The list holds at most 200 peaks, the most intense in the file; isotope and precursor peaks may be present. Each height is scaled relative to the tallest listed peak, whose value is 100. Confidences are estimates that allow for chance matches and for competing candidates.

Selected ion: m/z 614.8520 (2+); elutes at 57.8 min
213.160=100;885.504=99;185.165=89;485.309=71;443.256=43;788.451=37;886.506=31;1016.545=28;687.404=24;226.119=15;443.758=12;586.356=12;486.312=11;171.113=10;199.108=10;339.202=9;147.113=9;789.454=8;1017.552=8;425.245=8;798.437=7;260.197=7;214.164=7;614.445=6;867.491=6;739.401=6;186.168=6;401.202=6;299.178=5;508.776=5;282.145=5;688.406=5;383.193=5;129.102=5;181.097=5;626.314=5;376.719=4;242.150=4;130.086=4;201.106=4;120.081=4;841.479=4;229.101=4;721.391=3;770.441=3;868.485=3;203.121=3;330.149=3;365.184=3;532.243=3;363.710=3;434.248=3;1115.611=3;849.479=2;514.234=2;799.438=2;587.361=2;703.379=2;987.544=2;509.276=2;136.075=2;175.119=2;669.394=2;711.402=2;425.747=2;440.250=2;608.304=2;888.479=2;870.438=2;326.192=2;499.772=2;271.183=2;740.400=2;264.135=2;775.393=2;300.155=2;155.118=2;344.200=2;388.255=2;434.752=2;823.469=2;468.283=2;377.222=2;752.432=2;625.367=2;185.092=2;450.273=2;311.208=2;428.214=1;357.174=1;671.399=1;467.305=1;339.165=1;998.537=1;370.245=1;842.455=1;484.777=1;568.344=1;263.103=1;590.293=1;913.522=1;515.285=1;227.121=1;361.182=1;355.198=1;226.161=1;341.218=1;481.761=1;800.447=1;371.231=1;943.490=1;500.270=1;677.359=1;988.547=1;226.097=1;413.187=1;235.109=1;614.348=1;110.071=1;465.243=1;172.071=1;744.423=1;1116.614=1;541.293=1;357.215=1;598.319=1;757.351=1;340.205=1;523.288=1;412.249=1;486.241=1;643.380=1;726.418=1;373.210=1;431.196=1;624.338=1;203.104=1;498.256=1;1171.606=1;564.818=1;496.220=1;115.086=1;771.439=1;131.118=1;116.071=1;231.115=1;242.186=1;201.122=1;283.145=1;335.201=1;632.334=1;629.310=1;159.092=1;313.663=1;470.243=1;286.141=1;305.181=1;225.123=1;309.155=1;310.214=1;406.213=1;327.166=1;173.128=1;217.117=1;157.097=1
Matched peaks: 147.113 -> y1+ +K, 260.197 -> y2+ +I, 388.255 -> y3+ +Q, 485.309 -> y4+ +P, 586.356 -> y5+ +T, 687.404 -> y6+ +T, 788.451 -> y7+ +T, 885.504 -> y8+ +P, 443.256 -> y8++, 1016.545 -> y9+ +M, 508.776 -> y9++, 1115.611 -> y10+ +V, 213.160 -> b2+ +IV, 344.200 -> b3+ +M, 129.102 -> y1-H2O+, 130.086 -> y1-NH3+, 242.186 -> y2-H2O+, 370.245 -> y3-H2O+, 371.231 -> y3-NH3+, 468.283 -> y4-NH3+, 568.344 -> y5-H2O+, 669.394 -> y6-H2O+, 335.201 -> y6-H2O++, 770.441 -> y7-H2O+, 867.491 -> y8-H2O+, 434.248 -> y8-H2O++, 998.537 -> y9-H2O+, 499.772 -> y9-H2O++, 326.192 -> b3-H2O+, 185.165 -> a2+, 171.113 -> internal PT-CO, 181.097 -> internal PT-H2O, 185.092 -> internal TT-H2O, 199.108 -> internal PT, 201.106 -> internal MP-CO, 203.104 -> internal TT, 203.121 -> internal VM-CO, 226.119 -> internal PQ, 229.101 -> internal MP, 231.115 -> internal VM, 242.150 -> internal QI, 282.145 -> internal PTT-H2O, 300.155 -> internal PTT, 309.155 -> internal TPQ-H2O, 327.166 -> internal TPQ, 330.149 -> internal MPT, 339.202 -> internal PQI, 401.202 -> internal PTTT, 428.214 -> internal TTPQ, 431.196 -> internal MPTT, 440.250 -> internal TPQI, 498.256 -> internal PTTTP, 626.314 -> internal PTTTPQ, 186.168 -> a2+ isotope, 214.164 -> b2+ isotope, 227.121 -> internal PQ isotope, 340.205 -> internal PQI isotope, 434.752 -> y8-H2O++ isotope, 443.758 -> y8++ isotope, 486.312 -> y4+ isotope, 500.270 -> y9-H2O++ isotope, 509.276 -> y9++ isotope, 587.361 -> y5+ isotope, 688.406 -> y6+ isotope, 771.439 -> y7-H2O+ isotope, 789.454 -> y7+ isotope, 886.506 -> y8+ isotope, 1017.552 -> y9+ isotope, 1116.614 -> y10+ isotope
Peptide call: IVMPTTTPQIK
Confidence in the match: very strong
Modifications: none; Monoisotopic mass: 1227.6897 Da; Precursor error: -0.2 ppm; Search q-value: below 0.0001; Organism: Solanum lycopersicum; Neutral mass: 1227.689 Da; Stretches of unproven order: none

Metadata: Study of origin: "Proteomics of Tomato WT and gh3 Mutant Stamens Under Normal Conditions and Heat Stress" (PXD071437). The biological source of the sample is Solanum lycopersicum. Experimental condition: strain: Micro-Tom; material: stamens from 10 mm floral buds. Digestion protease: trypsin. MS instrument: Q Exactive.